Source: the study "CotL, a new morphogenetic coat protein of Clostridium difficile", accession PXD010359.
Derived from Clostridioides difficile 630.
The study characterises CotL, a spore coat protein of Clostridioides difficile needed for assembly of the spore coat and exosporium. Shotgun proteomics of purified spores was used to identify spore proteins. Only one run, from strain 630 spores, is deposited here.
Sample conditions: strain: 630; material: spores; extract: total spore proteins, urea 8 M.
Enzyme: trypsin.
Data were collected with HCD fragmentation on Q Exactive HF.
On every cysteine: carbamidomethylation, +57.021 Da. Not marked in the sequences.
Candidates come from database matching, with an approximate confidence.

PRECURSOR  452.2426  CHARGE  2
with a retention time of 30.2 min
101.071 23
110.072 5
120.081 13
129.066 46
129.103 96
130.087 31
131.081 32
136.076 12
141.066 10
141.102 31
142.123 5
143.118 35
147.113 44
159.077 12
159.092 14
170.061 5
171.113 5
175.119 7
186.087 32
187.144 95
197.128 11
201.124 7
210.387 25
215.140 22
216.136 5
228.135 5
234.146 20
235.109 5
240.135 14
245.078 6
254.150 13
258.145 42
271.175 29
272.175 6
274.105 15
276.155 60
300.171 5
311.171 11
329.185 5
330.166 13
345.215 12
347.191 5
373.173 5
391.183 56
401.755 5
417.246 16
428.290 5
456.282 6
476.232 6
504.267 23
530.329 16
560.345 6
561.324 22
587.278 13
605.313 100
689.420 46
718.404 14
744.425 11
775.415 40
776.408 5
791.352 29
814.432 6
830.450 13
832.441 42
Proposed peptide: AGGLTIDEK [very high, 99%]
Modified residues: none | Formula: C38H66N10O15 | Theoretical neutral mass: 902.4709 Da | Precursor error: -0.3 ppm | Intensity explained: 62% | From protein: Thiamine-binding protein domain-containing protein (CD630_19801, Q187U2) | Species: Clostridioides difficile
Peak annotations:
* 101.071 = a2
* 129.066 = b2
* 129.103 = y1-H2O
* 130.087 = y1-NH3
* 143.118 = internal GL-CO
* 147.113 = y1
* 171.113 = internal GL
* 186.087 = b3
* 187.144 = internal LT-CO
* 197.128 = internal LT-H2O
* 215.140 = internal LT
* 228.135 = internal GGL
* 245.078 = internal DE
* 258.145 = y2-H2O
* 276.155 = y2
* 330.166 = internal TID
* 373.173 = y3-H2O
* 391.183 = y3
* 504.267 = y4
* 605.313 = y5
* 718.404 = y6
* 775.415 = y7
* 814.432 = y8-H2O
* 832.441 = y8
Likely interfering peptide: SADVIGNVK [z=2] - b2 159.077, b3 274.105, y4 417.246, y5 530.329, y7 744.425